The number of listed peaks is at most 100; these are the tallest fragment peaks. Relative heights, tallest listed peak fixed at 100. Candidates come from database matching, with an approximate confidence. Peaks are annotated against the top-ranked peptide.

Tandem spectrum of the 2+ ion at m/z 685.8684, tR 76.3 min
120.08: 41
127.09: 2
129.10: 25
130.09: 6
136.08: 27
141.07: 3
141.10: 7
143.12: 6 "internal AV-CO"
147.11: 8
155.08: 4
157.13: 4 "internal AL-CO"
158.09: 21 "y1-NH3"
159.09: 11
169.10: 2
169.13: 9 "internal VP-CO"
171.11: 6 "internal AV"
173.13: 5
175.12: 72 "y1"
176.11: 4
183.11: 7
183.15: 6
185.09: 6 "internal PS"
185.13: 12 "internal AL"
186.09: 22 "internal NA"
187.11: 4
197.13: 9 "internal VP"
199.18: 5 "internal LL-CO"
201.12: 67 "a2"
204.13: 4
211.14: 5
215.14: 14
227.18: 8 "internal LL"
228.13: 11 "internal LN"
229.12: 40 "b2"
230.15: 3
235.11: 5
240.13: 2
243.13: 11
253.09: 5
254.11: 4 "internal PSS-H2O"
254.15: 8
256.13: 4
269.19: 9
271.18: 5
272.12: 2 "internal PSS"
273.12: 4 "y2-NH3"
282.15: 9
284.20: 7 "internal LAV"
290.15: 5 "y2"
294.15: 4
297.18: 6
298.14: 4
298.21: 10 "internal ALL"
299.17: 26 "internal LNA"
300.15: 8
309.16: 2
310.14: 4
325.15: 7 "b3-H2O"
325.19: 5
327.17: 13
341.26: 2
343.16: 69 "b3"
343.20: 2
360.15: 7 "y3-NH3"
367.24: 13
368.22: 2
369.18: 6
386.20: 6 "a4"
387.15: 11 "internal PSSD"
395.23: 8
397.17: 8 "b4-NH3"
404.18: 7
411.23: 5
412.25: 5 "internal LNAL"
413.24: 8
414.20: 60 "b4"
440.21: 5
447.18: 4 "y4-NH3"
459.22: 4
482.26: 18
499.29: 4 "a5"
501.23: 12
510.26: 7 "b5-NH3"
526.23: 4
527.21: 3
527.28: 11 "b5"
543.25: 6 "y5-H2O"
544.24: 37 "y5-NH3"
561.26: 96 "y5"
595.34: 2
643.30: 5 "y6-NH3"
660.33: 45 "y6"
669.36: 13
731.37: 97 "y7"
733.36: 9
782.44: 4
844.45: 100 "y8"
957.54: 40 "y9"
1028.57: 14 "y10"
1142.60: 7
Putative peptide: DLNALLAVPSSDR (0.99)
Modified residues: none | Precursor mass error: +1.5 ppm | Explained intensity: 70% | Bonds covered: 9 of 12 | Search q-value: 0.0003 | Organism: Treponema denticola | Precursor neutral mass: 1369.722 Da | Residues whose order the peaks leave open: D1-L2, P9-S11

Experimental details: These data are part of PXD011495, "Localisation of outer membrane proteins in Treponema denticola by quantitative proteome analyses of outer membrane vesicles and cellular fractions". The biological source of the sample is Treponema denticola ATCC 35405. Label-free proteomics of Treponema denticola outer membrane vesicles and cellular fractions to localise outer membrane proteins and lipoproteins. Whole cell samples are compared with other fractions across replicates. Recorded for this sample: strain: ATCC 35405. Protease used: trypsin. Fragmentation was carried out by HCD, with Q Exactive as the instrument.